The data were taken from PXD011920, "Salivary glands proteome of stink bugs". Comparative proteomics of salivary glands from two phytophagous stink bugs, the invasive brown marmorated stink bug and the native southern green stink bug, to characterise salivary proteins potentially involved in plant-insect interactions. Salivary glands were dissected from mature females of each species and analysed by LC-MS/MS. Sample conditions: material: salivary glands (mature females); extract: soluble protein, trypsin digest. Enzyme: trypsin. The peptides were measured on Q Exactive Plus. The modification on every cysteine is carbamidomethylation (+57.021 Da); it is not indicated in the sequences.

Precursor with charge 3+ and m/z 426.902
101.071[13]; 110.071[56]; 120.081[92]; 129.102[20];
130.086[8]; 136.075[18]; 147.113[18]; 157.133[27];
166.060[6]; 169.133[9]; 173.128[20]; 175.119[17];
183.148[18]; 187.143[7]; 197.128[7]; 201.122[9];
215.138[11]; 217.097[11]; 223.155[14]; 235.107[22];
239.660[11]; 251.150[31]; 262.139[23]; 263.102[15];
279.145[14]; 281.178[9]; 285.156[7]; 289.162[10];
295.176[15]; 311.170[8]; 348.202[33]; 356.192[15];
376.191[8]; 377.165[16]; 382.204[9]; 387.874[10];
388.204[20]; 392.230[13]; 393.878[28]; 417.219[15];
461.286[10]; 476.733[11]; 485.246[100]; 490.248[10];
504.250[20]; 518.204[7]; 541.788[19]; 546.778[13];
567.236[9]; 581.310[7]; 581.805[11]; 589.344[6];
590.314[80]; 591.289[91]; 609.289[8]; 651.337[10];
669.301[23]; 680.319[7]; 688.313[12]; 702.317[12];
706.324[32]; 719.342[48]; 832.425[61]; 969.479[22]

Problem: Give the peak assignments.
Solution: 175.12 y1 +R, 289.16 y2 +N, 417.22 y3 +Q, 504.25 y4 +S, 591.29 y5 +S, 719.34 y6 +Q, 832.43 y7 +L, 969.48 y8 +H, 485.25 y8++, 541.79 y9++ +I, 590.31 y10++ +P, 393.88 y10+++, 197.13 b2 +VP, 702.32 y6-NH3, 476.73 y8-NH3++, 581.31 y10-H2O++, 581.81 y10-NH3++, 169.13 a2, 223.16 int(IH-CO), 251.15 int(IH), 348.20 int(PIH), 461.29 int(PIHL), 589.34 int(PIHLQ), 101.07 imm(Q), 110.07 imm(H)

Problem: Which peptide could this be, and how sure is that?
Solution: VPIHLQSSQNR, 0.99